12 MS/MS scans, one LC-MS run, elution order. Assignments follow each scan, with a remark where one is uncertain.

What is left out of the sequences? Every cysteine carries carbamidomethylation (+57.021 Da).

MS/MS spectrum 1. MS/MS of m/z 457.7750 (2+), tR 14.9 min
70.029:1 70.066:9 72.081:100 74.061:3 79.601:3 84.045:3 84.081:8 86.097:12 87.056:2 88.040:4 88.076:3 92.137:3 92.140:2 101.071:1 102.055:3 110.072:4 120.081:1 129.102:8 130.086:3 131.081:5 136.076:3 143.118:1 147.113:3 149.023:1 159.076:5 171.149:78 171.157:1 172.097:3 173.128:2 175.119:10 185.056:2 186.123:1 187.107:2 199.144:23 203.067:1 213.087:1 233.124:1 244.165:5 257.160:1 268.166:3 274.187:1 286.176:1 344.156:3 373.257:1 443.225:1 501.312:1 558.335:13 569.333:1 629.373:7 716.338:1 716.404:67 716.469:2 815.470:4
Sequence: unidentified

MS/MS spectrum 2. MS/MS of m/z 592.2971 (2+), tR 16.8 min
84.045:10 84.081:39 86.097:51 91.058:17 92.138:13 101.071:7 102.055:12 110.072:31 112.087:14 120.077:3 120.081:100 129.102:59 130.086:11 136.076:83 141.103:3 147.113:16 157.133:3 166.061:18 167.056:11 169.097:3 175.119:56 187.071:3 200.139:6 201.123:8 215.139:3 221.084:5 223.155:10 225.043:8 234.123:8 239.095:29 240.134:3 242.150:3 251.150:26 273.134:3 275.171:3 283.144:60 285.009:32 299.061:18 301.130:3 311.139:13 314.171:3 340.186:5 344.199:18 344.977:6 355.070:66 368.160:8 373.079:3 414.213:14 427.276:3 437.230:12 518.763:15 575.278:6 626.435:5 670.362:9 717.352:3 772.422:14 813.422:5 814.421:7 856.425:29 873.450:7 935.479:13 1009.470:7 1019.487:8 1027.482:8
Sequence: FYGENELRR (prob. 75%) / none of these (prob. 25%)
What each peak is: immonium E-H2O (84.05), immonium L/I (86.10), immonium E (102.06), immonium R-NH3 (112.09), immonium F (120.08), immonium Y (136.08), y1 (175.12), internal GE (187.07), a2 (283.14), b2 (311.14), y5++ (344.20), b3 (368.16), y3-NH3 (427.28), y7++ (437.23), y8++ (518.76), y5-NH3 (670.36), y7-NH3 (856.43), y7 (873.45), b8 (1009.47), y8-NH3 (1019.49)

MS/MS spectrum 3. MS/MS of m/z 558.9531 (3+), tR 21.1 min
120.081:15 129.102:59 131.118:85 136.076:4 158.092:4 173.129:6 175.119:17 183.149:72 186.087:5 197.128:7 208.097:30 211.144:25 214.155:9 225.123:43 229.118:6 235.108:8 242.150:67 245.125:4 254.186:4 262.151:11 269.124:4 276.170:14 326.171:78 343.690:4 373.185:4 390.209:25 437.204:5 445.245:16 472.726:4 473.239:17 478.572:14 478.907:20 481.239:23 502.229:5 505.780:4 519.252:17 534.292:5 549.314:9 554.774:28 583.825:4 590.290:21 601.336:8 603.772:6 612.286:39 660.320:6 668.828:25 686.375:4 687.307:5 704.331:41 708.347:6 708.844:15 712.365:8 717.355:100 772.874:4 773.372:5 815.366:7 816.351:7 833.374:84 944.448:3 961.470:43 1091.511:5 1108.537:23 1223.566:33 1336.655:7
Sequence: no peptide assigned

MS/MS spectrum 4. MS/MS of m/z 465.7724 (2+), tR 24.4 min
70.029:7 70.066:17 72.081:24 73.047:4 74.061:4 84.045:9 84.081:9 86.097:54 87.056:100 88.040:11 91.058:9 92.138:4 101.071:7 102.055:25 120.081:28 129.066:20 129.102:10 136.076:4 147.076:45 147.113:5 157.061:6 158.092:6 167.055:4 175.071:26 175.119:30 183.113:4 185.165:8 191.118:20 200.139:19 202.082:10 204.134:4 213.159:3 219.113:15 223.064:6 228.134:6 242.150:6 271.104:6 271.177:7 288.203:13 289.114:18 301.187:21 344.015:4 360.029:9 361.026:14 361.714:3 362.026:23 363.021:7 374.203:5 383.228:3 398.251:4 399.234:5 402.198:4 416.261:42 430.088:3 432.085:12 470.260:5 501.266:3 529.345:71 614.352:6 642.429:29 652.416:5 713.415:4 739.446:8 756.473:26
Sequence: KATIDNIR (prob. 25%) / none of these (prob. 75%)
What each peak is: immonium T (74.06), immonium K-NH3 (84.08), immonium L/I (86.10), immonium N (87.06), immonium D (88.04), y1-NH3 (158.09), y1 (175.12), b2-NH3 (183.11), b2 (200.14), y2-NH3 (271.18), y2 (288.20), b3 (301.19)

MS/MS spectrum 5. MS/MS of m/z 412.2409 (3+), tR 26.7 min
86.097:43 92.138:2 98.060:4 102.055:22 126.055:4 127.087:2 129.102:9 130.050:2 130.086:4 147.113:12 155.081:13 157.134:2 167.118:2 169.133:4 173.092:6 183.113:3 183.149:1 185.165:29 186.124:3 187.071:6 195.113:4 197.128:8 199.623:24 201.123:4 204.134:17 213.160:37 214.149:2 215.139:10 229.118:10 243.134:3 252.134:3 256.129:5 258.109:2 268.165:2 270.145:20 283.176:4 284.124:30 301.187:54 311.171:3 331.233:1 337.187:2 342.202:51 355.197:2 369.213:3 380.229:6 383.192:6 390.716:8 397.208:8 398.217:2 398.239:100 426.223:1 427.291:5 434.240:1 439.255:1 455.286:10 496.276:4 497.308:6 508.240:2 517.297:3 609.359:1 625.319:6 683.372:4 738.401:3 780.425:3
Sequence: no reliable match

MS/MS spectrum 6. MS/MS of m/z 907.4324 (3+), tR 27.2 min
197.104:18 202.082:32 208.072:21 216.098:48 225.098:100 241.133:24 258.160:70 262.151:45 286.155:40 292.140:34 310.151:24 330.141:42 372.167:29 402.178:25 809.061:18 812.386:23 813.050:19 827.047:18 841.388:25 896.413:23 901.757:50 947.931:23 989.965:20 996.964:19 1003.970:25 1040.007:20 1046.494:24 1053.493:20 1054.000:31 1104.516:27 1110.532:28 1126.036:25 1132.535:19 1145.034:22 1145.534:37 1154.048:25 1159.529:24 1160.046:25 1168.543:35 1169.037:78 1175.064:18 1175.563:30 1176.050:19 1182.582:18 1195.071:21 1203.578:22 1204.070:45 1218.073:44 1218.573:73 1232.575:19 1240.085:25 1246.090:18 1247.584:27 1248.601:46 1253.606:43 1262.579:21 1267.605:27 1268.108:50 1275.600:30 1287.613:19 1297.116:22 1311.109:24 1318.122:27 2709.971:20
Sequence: no reliable match

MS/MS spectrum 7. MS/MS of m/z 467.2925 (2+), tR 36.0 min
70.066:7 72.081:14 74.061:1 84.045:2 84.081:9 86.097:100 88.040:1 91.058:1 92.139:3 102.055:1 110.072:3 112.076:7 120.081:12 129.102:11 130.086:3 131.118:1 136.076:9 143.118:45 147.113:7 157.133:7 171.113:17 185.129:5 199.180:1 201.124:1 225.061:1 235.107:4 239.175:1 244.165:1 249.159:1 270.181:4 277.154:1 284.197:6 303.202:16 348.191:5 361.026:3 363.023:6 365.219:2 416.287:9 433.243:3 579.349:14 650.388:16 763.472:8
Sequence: GLLIKDFK (prob. 30%) / none of these (prob. 70%)
What each peak is: immonium K-NH3 (84.08), immonium L/I (86.10), immonium D (88.04), immonium F (120.08), y1-H2O (129.10), y1-NH3 (130.09), a2 (143.12), y1 (147.11), b2 (171.11), y2-NH3 (277.15), b3 (284.20), y5 (650.39), y6 (763.47)

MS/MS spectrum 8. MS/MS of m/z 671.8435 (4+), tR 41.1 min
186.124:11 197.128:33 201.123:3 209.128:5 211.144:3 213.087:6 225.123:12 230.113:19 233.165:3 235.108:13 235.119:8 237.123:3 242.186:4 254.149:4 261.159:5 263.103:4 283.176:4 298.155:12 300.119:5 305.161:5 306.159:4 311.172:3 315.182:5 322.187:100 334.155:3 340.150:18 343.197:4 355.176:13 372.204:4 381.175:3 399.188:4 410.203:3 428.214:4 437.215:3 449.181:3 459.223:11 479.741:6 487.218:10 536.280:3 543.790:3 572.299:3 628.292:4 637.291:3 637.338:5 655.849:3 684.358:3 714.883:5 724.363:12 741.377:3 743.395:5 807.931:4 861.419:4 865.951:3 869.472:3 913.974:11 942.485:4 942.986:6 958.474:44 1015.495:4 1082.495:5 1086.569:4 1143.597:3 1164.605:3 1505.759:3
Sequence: unknown

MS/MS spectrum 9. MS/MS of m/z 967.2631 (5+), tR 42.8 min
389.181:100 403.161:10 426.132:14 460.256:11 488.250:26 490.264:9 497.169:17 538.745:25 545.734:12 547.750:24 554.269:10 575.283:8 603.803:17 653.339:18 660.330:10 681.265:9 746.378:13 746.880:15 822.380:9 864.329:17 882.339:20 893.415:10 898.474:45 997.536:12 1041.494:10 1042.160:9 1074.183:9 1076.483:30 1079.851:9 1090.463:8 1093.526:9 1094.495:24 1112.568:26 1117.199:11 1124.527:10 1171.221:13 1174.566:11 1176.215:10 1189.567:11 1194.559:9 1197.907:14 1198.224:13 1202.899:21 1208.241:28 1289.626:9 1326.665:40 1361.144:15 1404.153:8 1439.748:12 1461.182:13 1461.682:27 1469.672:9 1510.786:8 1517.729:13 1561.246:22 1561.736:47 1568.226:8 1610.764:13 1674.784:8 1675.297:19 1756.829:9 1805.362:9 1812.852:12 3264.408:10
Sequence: unknown

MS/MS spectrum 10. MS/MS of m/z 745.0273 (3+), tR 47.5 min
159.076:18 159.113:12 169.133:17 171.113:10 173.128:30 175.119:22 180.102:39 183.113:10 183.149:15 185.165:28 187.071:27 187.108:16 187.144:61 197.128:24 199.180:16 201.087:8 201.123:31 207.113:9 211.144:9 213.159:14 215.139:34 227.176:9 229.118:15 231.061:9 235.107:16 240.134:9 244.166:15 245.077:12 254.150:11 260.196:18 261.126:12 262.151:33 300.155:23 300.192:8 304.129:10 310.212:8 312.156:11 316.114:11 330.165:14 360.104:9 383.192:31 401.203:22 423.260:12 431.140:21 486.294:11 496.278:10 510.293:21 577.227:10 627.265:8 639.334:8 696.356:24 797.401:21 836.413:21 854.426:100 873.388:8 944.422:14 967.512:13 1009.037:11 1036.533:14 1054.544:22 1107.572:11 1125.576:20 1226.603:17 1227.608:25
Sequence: none found

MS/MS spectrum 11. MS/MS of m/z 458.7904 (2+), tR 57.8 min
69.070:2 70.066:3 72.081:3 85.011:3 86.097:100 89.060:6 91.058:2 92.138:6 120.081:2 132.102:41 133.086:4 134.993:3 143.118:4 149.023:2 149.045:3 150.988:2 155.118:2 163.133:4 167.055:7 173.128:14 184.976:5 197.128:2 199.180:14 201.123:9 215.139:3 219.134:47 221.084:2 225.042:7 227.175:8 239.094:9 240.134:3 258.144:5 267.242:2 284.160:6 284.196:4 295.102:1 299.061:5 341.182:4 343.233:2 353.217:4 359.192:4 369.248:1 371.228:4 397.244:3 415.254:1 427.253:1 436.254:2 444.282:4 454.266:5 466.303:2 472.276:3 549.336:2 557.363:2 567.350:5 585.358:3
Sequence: ILTSLGISL (prob. 75%) / none of these (prob. 25%)
What each peak is: immonium L/I (86.10), y1 (132.10), internal LT-H2O (197.13), a2 (199.18), y2-H2O (201.12), internal LT (215.14), y2 (219.13), b2 (227.18), internal SLG-H2O (240.13), internal SLG (258.14), internal LGI (284.20), internal TSLG (359.19), y4-H2O (371.23), b4-H2O (397.24), b4 (415.25), a6 (557.36), b6-H2O (567.35), b6 (585.36)

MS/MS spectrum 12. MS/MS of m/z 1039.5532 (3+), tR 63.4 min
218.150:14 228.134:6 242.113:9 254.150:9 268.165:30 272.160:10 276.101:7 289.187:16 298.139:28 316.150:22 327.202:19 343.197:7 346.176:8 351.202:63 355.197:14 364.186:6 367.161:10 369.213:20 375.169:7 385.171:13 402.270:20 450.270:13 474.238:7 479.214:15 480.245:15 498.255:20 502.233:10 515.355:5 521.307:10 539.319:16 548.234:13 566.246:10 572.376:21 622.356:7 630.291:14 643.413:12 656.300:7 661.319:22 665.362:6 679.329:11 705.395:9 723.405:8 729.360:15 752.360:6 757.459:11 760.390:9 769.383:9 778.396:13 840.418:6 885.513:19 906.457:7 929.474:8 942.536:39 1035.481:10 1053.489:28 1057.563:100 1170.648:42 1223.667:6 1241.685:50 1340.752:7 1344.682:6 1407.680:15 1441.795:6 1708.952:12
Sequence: not identified

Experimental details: The sample comes from Roseburia intestinalis L1-82. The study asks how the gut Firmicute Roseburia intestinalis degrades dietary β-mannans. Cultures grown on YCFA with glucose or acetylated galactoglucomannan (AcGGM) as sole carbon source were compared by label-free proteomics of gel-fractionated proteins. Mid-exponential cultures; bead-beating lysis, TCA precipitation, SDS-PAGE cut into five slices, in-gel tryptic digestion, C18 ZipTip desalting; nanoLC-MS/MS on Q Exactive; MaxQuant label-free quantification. Sample details: strain: L1-82; genome: PRJNA30005; medium: YCFA with 0.5% acetylated galactoglucomannan; time: mid-exponential phase. Enzyme used for proteolysis: trypsin. Recorded with HCD fragmentation (instrument: Q Exactive).